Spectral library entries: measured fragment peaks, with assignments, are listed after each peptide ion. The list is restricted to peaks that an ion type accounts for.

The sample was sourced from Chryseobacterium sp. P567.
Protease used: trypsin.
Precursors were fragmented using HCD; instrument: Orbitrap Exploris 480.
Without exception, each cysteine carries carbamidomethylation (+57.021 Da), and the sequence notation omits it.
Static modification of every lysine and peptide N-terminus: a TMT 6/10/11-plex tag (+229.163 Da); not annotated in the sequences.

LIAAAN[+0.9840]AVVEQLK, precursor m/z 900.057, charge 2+
```text
m/z 230.1701 (I=100) = cleaved tag
m/z 343.2543 (I=99) = b_1
m/z 1015.6338 (I=81) = y_7
m/z 784.4756 (I=74) = b_6
m/z 456.3383 (I=71) = b_2
m/z 527.3751 (I=62) = b_3
m/z 598.4125 (I=61) = b_4
m/z 376.2758 (I=59) = y_1
m/z 1130.6614 (I=45) = y_8
m/z 669.4496 (I=42) = b_5
m/z 1343.7729 (I=39) = y_11
m/z 315.2593 (I=37) = a_1
m/z 1201.6989 (I=30) = y_9
m/z 746.4592 (I=30) = y_4
m/z 845.5281 (I=30) = y_5
m/z 489.3598 (I=29) = y_2
m/z 617.4186 (I=26) = y_3
m/z 855.5126 (I=25) = b_7
m/z 1272.7355 (I=23) = y_10
m/z 1456.8601 (I=21) = y_12
m/z 954.5819 (I=21) = b_8
m/z 944.5977 (I=16) = y_6
m/z 428.3432 (I=14) = a_2
m/z 1053.6492 (I=13) = b_9
m/z 1182.6932 (I=11) = b_10
m/z 1310.7551 (I=11) = b_11
m/z 891.0535 (I=8) = prec-H2O^2
m/z 1423.8317 (I=6) = b_12
m/z 499.3816 (I=6) = a_3
m/z 1113.6348 (I=5) = y_8-NH3
m/z 570.4181 (I=5) = a_4
m/z 641.4501 (I=5) = a_5
m/z 357.1779 (I=4) = internal VEQ
m/z 600.3942 (I=3) = y_3-NH3
```
Estimated probability: 0.99